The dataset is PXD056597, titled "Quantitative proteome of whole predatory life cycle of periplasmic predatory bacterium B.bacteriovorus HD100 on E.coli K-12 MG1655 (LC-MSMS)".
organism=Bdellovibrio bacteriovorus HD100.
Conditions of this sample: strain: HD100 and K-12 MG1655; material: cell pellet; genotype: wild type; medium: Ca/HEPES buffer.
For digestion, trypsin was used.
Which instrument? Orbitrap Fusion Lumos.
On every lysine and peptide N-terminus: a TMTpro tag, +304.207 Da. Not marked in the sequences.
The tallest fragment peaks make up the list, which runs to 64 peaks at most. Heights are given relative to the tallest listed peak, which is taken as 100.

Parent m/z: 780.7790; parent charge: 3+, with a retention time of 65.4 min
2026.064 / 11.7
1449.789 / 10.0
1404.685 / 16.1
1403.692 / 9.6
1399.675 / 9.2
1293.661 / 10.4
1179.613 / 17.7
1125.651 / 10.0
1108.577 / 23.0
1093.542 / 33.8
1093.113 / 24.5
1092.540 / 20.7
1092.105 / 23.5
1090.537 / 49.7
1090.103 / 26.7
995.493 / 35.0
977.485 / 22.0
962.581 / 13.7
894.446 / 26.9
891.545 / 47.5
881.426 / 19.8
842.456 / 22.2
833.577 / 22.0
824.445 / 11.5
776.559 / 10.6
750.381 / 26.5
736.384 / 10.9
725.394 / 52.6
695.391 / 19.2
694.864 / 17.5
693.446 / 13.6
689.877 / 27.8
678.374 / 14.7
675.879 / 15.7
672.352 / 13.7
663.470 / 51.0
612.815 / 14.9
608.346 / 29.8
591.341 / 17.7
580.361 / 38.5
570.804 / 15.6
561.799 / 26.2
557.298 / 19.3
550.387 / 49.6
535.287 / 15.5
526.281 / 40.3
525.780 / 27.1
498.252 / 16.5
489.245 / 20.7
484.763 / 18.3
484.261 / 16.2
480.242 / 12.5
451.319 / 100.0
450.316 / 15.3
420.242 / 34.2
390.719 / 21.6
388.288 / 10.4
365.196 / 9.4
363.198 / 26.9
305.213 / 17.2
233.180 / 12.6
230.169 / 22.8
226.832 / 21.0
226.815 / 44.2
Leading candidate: DFKSEYAPTLEK
Conf.: near certain, 99%
Modified residues: only the fixed ones | Error: -1.8 ppm | Explained intensity: 27% | Cleavages seen: 7 of 11 | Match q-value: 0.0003 | Protein's organism: Bdellovibrio bacteriovorus | Precursor neutral mass: 2339.315 Da | Stretches of unproven order: F2-E5, P8-T9
Peaks accounted for: {"y1": 451.319, "b7^2+": 725.394, "y5": 891.545, "y2": 580.361, "b1": 420.242, "b5^2+": 608.346, "b6^2+": 689.877, "tag ion": 305.213, "y6": 962.581, "y3": 693.446, "b9^2+": 824.445, "y7": 1125.651, "b7": 1449.789}
Likely co-fragmented peptide: SAQSSETIANNTGILVK, charge 3, m/z 781.11; its peaks: y2 550.387, b3 591.341, y3 663.470, b4 678.374, y4 776.559, y5 833.577, b6 894.446, b7 995.493, b8 1108.577, b9 1179.613, b10 1293.661